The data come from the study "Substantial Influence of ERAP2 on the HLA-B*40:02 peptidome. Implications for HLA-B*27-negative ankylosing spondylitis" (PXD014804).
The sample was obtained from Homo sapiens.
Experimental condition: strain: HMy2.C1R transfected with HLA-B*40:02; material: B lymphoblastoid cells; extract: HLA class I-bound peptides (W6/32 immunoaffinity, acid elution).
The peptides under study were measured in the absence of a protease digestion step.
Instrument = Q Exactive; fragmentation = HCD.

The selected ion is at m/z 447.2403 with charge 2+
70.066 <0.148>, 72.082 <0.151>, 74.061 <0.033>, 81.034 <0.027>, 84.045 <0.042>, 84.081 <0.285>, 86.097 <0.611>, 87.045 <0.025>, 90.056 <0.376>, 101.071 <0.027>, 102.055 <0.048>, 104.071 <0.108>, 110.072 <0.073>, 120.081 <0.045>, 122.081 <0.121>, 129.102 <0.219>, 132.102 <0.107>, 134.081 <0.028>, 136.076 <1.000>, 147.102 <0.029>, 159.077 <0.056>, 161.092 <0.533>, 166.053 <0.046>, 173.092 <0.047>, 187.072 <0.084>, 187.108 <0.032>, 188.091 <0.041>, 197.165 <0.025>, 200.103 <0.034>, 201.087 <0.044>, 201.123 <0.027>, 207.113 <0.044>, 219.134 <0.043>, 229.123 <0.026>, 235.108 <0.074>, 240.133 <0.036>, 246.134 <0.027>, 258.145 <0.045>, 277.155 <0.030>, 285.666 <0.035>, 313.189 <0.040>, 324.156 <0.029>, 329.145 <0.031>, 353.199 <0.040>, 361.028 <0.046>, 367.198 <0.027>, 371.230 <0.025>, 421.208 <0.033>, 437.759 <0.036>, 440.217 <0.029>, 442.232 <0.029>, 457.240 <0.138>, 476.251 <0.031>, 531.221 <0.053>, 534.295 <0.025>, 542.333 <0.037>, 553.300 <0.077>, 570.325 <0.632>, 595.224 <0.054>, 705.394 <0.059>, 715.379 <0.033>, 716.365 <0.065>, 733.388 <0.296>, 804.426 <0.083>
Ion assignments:
mz,ion
84.045,immonium E-H2O
84.081,immonium K-NH3
86.097,immonium L/I
90.056,y1+
101.071,immonium Q
102.055,immonium E
136.076,immonium Y
161.092,y2+
173.092,int(EA-CO)
200.103,int(AQ)
201.087,int(EA)
207.113,int(YA-CO)
229.123,b4++
235.108,int(YA)
240.133,b2-H2O+
258.145,b2+
277.155,b5-NH3++
285.666,b5++
313.189,int(AQL)
324.156,y3+
329.145,int(EAQ)
367.198,b6++
440.217,b4-NH3+
442.232,int(EAQL)
457.240,b4+
476.251,int(AQLY)
542.333,a5+
553.300,b5-NH3+
570.325,b5+
705.394,a6+
715.379,b6-H2O+
716.365,b6-NH3+
733.388,b6+
804.426,b7+
ID: KEAQLYAA 99%
Mods: none
Monoisotopic mass: 892.4654 Da
Intensity explained: 73%
Bond coverage: 5 of 7
From protein: Nuclear autoantigenic sperm protein (NASP, P49321)
Location: 535-542
Species: Homo sapiens
Residues the ladder does not order: K1-E2, A3-Q4